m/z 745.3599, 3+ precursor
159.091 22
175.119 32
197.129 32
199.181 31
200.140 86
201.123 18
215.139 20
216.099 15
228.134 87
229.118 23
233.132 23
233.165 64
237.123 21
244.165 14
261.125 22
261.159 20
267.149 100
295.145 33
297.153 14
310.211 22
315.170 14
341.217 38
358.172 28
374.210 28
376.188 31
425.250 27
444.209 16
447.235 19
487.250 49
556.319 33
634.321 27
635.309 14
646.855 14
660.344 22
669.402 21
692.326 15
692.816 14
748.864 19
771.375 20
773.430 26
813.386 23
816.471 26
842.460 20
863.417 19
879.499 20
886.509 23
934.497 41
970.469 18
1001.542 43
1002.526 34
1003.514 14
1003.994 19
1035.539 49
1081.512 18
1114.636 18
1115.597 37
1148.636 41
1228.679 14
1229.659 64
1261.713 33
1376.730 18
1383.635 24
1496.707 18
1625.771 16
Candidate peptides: {"FFNTVEINSTFYHFPNEK": "99%"}
PTMs: none | Formula: C106H144N24O30 | Calculated monoisotopic mass: 2233.0480 Da | Bonds covered: 9 of 17 | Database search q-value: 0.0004 | Protein: DUF72 domain-containing protein (aq_926, O67070) | Residues: 45-62 | Organism: Aquifex aeolicus | Measured neutral mass: 2233.058 Da | Residues the ladder does not order: N3-V5, S9-T10, F11-Y12, P15-K18
Assignments: a2 267.149, b2 295.145, int(NTV) 315.170, int(NTVE) 444.209, y4 487.250, y5 634.321, y10 2+ 635.309, y11 2+ 692.326, y12 2+ 748.864, y6 771.375, y13 2+ 813.386, y16 2+ 970.469, y8 1081.512, y11 1383.635, y12 1496.707, y13 1625.771

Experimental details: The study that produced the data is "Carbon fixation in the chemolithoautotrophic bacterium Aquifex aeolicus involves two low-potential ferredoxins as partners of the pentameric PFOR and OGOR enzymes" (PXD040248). Organism of origin: Aquifex aeolicus. Sample conditions: strain: VF5; material: cells; medium: SME mineral medium with H2/CO2 and thiosulfate; time: late exponential phase; extract: soluble fraction. The peptides come from proteins digested with trypsin. These are HCD spectra acquired on Q Exactive.